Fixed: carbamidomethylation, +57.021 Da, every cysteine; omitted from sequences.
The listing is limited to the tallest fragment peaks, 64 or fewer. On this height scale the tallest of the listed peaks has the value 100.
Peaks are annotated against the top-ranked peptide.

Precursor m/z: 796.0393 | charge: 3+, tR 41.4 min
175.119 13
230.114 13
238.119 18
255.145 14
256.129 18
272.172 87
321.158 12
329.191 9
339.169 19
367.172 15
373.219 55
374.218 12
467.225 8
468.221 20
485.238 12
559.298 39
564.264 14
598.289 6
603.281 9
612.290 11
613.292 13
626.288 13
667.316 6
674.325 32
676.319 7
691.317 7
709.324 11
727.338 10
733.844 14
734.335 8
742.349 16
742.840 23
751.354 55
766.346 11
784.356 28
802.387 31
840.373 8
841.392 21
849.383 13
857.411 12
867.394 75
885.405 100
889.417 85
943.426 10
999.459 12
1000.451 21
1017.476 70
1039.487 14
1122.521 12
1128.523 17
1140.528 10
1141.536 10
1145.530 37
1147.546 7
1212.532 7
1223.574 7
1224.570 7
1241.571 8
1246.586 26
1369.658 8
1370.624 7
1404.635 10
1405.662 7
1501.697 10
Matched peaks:
mz,ion
175.119,y_1 +R
272.172,y_2 +P
373.219,y_3 +T
559.298,y_4 +W
674.325,y_5 +D
802.387,y_6 +Q
889.417,y_7 +S
1017.476,y_8 +Q
1145.530,y_9 +Q
1246.586,y_10 +T
1404.635,y_12 +GT
1501.697,y_13 +P
751.354,y_13^2+
1122.521,y_21^2+
230.114,b_3 +AAS
367.172,b_4 +H
468.221,b_5 +T
626.288,b_7 +GT
727.338,b_8 +T
784.356,b_9 +G
885.405,b_10 +T
1039.487,b_12 +PG
1140.528,b_13 +T
1241.571,b_14 +T
255.145,y_2-17
999.459,y_8-18
1000.451,y_8-17
564.264,y_9-18^2+
742.349,y_13-18^2+
742.840,y_13-17^2+
709.324,b_8-18
766.346,b_9-18
867.394,b_10-18
1223.574,b_14-18
612.290,b_14-18^2+
676.319,b_15-18^2+
857.411,a_10
238.119,GTP-18 internal
256.129,GTP internal
485.238,PGTTQ internal
613.292,PGTTQQ internal
1141.536,b_13 M+1
1224.570,b_14-18 M+1
Leading candidate: AASHTGTTGTPGTTQQSQDWTPR - almost certain, 99%
Mods: none
Chemical formula: C98H152N32O38
Cleavages seen: 20 of 22
Protein: Uncharacterized protein (RvY_06028-1, A0A1D1UX43)
Position in protein: 175-197
Organism: Ramazzottius varieornatus
Order not fixed by the main ion series: G6-T7

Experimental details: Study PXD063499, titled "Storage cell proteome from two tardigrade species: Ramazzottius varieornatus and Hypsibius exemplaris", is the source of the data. Organisms in this study: Ramazzottius varieornatus and Hypsibius exemplaris. Sample conditions: material: storage cells; treatment: starved 48 h. Digest: trypsin. The instrument was Orbitrap Exploris 480, and the fragmentation method was HCD.